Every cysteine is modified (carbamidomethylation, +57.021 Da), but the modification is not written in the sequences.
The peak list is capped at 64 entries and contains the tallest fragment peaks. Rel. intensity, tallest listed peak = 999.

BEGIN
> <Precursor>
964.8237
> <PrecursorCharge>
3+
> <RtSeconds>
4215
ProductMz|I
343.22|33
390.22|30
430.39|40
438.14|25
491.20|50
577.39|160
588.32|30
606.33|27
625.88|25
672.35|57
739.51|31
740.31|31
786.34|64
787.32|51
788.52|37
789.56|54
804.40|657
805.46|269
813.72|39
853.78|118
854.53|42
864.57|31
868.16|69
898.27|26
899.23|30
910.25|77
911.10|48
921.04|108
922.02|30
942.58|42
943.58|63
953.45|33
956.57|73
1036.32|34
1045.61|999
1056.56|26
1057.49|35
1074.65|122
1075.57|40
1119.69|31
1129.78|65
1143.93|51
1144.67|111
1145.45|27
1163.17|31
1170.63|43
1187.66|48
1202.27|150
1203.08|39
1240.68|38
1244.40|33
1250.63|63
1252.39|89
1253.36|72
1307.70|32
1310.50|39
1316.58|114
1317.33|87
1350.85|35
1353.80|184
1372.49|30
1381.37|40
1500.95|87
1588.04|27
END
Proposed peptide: MIDLTQIQHAVVQVELNRPTDTQEN
Estimated confidence: 90%
Precursor mass error: +1.6 ppm
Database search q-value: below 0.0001
Species: Cutibacterium granulosum
Neutral mass: 2891.449 Da
Order not shown by the fragments: M1-Q8, H9-V11, V12-Q13, N17-R18, P19-T20, Q23-E24
Explained peaks:
- y3, 390.22
- y4, 491.20
- y5, 606.33
- y7, 804.40
- y9, 1074.65
- y10, 1187.66
- y11, 1316.58
- b8, 943.58
- b11, 1250.63
- b11^2, 625.88
- b13^2, 739.51
- b15^2, 853.78
- b16^2, 910.25
- b22^2, 1252.39
- b24^3, 921.04
- y5-18, 588.32
- y7-18, 786.34
- y9-18, 1056.56
- y9-17, 1057.49
- y10-17, 1170.63
- y7 13C, 805.46
- y9 13C, 1075.57

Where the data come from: Sample source (organism): Cutibacterium granulosum DSM 20700. The protease here was trypsin. The spectra come from Orbitrap Fusion Lumos, and fragmentation was by CID. Expect fragment mass errors of up to 0.5 m/z.